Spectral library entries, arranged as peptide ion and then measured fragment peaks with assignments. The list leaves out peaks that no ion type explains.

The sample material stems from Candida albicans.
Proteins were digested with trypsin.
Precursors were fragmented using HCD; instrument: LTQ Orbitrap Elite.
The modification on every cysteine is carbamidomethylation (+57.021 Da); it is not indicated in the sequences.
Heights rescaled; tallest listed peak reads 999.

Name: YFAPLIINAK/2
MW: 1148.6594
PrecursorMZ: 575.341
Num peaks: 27
120.082 999 immonium F
129.103 228 y1-H2O
130.087 72 y1-NH3
136.077 759 immonium Y
141.103 68 internal AP-CO
147.114 169 y1
169.098 71 internal AP
183.150 119 internal PL-CO
191.119 408 internal FA-CO
201.125 116 y2-NH3
211.145 152 internal PL
218.152 33 y2
219.114 211 internal FA
228.136 35 internal IN
282.183 58 internal APL
283.146 545 a2
311.141 237 b2
315.169 34 y3-NH3
324.230 113 internal PLI
332.196 101 y3
384.754 84 y7^2
395.268 42 internal APLI
445.280 117 y4
558.365 98 y5
671.448 59 y6
768.502 148 y7
839.542 85 y8
Reliability: 99%

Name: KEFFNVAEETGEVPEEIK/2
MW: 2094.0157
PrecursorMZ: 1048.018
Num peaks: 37
120.082 218 immonium F
129.103 683 y1-H2O
147.114 295 y1
171.114 78 internal VA
227.105 216 internal PE
230.151 90 a2
240.136 138 b2-H2O
258.146 86 b2
260.199 191 y2
356.147 406 internal PEE
371.232 86 y3-H2O
389.243 114 y3
405.215 131 b3
469.232 153 internal PEEI
552.285 76 b4
597.330 79 y5-H2O
615.340 999 y5
649.298 100 b5-NH3
714.408 174 y6
737.402 89 a6
748.366 90 b6-NH3
765.396 174 b6
836.435 95 b7
900.463 143 y8
909.431 116 b16-H2O^2
965.481 81 b8
1001.513 124 y9
1039.497 130 precursor-NH3^2
1130.561 112 y10
1259.591 139 y11
1330.640 301 y12
1331.651 302 y12 M+1
1381.621 121 b12
1463.662 88 b13-NH3
1480.712 238 b13
1543.735 75 y14
1544.738 108 y14 M+1
Reliability: 99%

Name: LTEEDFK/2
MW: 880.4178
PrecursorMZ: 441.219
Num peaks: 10
102.056 211 immonium E
120.082 999 immonium F
129.103 734 y1-H2O
130.087 461 y1-NH3
147.114 809 y1
187.145 76 a2
197.130 142 b2-H2O
215.140 133 b2
294.182 150 y2
768.344 65 y6
Reliability: 95%

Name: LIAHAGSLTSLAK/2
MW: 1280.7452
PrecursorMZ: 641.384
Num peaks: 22
110.072 999 immonium H
129.103 993 y1-H2O
130.087 539 y1-NH3
147.114 866 y1
199.182 649 a2
200.140 130 y2-H2O
201.125 398 y2-NH3
218.151 456 y2
227.177 361 b2
280.142 179 internal AHA
331.235 117 y3
407.279 189 a4
418.270 137 y4
435.275 213 b4
492.780 608 y10^2
506.313 159 b5
528.300 355 y11^2
776.456 490 y8
847.494 721 y9
933.518 154 b10-H2O
984.553 202 y10
1055.592 245 y11
Reliability: 99%

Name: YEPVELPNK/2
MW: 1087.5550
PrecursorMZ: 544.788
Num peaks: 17
102.056 108 immonium E
129.103 405 y1-H2O
130.087 134 y1-NH3
136.076 999 immonium Y
147.114 249 y1
261.157 94 y2
265.120 484 a2
293.115 135 b2
326.173 234 internal EPV
341.182 55 y3-NH3
358.210 523 y3
398.734 221 y7^2
439.258 87 internal PVEL
471.297 116 y4
600.339 158 y5
699.409 104 y6
796.461 244 y7
Reliability: 99%